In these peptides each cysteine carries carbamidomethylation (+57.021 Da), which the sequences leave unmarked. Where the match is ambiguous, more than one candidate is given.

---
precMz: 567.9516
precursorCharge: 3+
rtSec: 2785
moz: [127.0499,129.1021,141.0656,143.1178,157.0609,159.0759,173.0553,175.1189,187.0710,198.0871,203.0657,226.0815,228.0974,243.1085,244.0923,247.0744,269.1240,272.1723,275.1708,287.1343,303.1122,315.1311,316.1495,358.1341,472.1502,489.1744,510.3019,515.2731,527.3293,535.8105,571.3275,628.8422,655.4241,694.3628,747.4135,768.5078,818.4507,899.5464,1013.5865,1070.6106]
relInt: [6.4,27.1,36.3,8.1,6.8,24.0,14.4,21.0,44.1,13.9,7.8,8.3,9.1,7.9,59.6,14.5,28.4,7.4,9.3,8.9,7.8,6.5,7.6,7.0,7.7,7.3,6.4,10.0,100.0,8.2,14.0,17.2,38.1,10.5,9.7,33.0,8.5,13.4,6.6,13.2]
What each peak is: 175.1189 [y1] | 527.3293 [y5] | 655.4241 [y6] | 768.5078 [y7] | 899.5464 [y8] | 1013.5865 [y9] | 1070.6106 [y10] | 535.8105 [y10^2+] | 571.3275 [y11^2+] | 628.8422 [y12^2+] | 694.3628 [y13^2+] | 187.0710 [b2] | 244.0923 [b3] | 315.1311 [b4] | 510.3019 [y5-17] | 226.0815 [b3-18] | 159.0759 [a2] | 287.1343 [a4] | 173.0553 [int(DG)] | 243.1085 [int(AGN)] | 247.0744 [int(MD)] | 303.1122 [int(GNM)] | 358.1341 [int(DAGN)]
Proposed peptide: ADGAMDAGNMLKPALAR
Match confidence: very strong
Modified residues: none | Theoretical neutral mass: 1700.8338 Da | Share of listed intensity explained: 70% | Cleavages seen: 12 of 16 | Source protein: Chaperone protein ClpB (clpB, P63285) | Residues: 289-305 | Neutral mass: 1700.833 Da

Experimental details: The biological source of the sample is Escherichia coli. Protease for the digest: trypsin. Setup: Q Exactive, HCD.